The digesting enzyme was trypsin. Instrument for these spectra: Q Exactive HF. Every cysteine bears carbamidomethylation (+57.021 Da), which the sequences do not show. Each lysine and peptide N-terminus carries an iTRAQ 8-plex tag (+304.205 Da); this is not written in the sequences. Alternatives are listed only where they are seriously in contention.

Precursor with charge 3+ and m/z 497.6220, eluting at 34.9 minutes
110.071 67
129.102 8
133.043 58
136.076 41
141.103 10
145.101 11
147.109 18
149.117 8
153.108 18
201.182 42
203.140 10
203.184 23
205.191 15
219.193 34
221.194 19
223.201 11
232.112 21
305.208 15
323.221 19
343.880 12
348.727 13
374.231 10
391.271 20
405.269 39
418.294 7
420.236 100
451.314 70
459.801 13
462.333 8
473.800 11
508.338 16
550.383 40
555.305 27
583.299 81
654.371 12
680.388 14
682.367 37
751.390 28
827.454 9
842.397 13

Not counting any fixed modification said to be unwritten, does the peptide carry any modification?
No, none.

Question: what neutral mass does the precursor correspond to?
1489.844 Da, from (m/z − 1.00728) × 3.

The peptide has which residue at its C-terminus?
That is lysine (K).

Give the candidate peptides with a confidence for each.
#1 DYVCVVK [99%]

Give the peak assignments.
mz,ion
133.043,imm C(cam)
136.076,imm Y
420.236,b1+
451.314,y1+
550.383,y2+
555.305,a2+
583.299,b2+
654.371,a3+
682.367,b3+
842.397,b4+

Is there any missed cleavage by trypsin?
Zero missed sites.